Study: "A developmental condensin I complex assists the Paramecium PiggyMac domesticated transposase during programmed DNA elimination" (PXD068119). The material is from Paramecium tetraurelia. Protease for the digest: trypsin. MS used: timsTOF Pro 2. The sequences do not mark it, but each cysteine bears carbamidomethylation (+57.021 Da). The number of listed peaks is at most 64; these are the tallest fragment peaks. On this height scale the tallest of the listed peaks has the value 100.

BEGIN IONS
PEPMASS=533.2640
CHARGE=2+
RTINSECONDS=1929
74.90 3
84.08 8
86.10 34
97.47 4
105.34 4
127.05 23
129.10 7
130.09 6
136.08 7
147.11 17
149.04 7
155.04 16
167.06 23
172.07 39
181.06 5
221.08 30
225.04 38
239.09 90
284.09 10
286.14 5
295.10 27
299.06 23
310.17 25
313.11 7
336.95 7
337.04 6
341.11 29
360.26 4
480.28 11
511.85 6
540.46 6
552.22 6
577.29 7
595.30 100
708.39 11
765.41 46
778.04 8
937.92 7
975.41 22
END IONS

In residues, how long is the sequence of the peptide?
Residues: 10.

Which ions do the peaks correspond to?
ion	m/z
imm K-NH3	84.08
imm L/I	86.10
y1-H2O+	129.10
y1-NH3+	130.09
imm Y	136.08
y1+	147.11
b2-NH3+	155.04
b2+	172.07
b3-NH3+	284.09
internal-GIN[Deamidated]	286.14
y2+	310.17
b4-NH3+	341.11
y4+	480.28
y5+	595.30
y6+	708.39
y7+	765.41

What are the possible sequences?
GNEGIN[Deamidated]GLYK
Match confidence: very high, 99%
Other contenders: none